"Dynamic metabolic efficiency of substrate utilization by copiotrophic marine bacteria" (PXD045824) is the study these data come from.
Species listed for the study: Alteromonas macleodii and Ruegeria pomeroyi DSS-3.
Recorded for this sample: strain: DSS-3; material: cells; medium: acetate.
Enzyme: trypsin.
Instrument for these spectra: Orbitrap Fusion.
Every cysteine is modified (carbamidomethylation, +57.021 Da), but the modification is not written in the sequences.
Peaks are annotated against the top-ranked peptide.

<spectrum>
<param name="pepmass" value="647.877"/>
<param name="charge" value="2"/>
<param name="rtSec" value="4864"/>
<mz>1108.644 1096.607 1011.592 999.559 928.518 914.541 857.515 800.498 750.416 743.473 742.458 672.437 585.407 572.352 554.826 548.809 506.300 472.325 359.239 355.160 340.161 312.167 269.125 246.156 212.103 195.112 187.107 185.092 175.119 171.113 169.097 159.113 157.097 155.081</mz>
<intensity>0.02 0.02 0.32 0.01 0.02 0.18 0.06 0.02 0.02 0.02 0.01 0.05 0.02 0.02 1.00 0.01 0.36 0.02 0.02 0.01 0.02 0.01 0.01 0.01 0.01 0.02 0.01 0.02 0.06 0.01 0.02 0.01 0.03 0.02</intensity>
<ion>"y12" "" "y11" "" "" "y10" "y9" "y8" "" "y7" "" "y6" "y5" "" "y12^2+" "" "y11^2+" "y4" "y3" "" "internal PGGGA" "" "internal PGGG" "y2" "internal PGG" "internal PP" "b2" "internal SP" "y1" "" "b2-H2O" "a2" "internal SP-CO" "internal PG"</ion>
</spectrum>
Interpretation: VSPPGGGASLILAR
Probability: 0.99
Formula: C57H99N17O17; Intensity explained: 94%; Backbone bonds with an ion: 12 of 13; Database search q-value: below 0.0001; Source protein: Glyoxalase family protein (SPO2570, Q5LQC2); Location: 43-56; Residues whose order the peaks leave open: V1-S2